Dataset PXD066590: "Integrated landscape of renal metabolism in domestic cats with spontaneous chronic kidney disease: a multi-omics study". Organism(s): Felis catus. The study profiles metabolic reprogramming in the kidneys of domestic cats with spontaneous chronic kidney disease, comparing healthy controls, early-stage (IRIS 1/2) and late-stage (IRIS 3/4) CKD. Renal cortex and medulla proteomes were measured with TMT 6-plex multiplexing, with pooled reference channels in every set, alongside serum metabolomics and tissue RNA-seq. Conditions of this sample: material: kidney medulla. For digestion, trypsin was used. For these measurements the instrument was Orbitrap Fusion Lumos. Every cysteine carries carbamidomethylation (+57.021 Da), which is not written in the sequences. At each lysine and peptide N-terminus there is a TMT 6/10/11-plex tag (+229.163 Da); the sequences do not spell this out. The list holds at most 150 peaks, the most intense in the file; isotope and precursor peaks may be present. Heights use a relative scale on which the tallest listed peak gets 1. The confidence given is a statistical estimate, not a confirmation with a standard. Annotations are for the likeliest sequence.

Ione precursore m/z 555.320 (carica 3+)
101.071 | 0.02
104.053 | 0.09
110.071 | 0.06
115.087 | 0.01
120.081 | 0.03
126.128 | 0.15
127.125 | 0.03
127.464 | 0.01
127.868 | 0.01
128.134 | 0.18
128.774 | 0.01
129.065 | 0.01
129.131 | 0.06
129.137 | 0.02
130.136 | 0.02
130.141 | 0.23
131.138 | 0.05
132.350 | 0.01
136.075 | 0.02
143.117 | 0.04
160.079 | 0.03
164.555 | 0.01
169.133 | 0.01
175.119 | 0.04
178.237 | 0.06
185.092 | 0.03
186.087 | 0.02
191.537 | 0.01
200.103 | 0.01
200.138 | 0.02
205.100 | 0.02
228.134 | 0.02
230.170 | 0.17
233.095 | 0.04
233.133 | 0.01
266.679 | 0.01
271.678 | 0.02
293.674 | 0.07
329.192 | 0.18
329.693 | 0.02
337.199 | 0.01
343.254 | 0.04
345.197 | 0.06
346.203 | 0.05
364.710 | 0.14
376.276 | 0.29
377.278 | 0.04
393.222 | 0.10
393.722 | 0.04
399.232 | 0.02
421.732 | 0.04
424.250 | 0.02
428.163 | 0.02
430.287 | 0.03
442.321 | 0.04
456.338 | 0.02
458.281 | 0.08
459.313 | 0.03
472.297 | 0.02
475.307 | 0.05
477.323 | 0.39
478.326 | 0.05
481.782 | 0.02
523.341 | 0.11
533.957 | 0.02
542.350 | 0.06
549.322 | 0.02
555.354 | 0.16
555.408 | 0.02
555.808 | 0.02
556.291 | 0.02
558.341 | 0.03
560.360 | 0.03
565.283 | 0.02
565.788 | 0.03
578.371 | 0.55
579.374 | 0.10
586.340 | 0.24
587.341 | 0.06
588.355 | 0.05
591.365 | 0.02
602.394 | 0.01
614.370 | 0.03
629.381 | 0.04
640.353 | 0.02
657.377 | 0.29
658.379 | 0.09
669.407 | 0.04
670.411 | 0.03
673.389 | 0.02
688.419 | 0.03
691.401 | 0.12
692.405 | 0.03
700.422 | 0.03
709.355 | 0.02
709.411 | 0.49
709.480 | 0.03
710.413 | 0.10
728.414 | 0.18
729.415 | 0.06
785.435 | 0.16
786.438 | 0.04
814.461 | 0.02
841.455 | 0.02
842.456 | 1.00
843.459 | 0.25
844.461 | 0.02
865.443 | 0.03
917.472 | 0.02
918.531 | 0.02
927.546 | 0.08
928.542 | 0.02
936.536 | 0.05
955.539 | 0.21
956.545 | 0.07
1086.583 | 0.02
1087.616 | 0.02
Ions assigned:
376.276	y1 +K
477.323	y2 +T
578.371	y3 +T
709.411	y4 +M
936.536	y7 +GGI
345.197	b1 +D
458.281	b2 +I
586.340	b3 +Q
657.377	b4 +A
728.414	b5 +A
785.435	b6 +G
842.456	b7 +G
955.539	b8 +I
1086.583	b9 +M
459.313	y2-H2O
560.360	y3-H2O
691.401	y4-H2O
918.531	y7-H2O
640.353	b4-NH3
430.287	a2
558.341	a3
629.381	a4
700.422	a5
814.461	a7
927.546	a8
549.322	prec-H2O³⁺
129.065	int. AG
186.087	int. AGG
200.103	int. QA
205.100	int. MT-CO
228.134	int. GGI
233.095	int. MT
101.071	imm(Q)
104.053	imm(M)
230.170	intact tag
126.128	reporter ion
127.125	reporter ion
128.134	reporter ion
129.131	reporter ion
129.137	reporter ion
130.136	reporter ion
130.141	reporter ion
131.138	reporter ion
377.278	y1 iso1
478.326	y2 iso1
579.374	y3 iso1
587.341	b3 iso1
658.379	b4 iso1
692.405	y4-H2O iso1
710.413	y4 iso1
729.415	b5 iso1
786.438	b6 iso1
843.459	b7 iso1
844.461	b7 iso2
928.542	a8 iso1
956.545	b8 iso1
Possible identities:
1) DIQAAGGIMTTK: 99%
Modified residues: only the fixed ones | Elemental formula: C66[13C]8H128N16[15N]2O22S | Theoretical neutral mass: 1662.9380 Da | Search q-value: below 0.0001 | Protein: Glutathione hydrolase (GGT1, A0ABI7Z0N0) | Protein positions: 239-250 | Residues the ladder does not order: none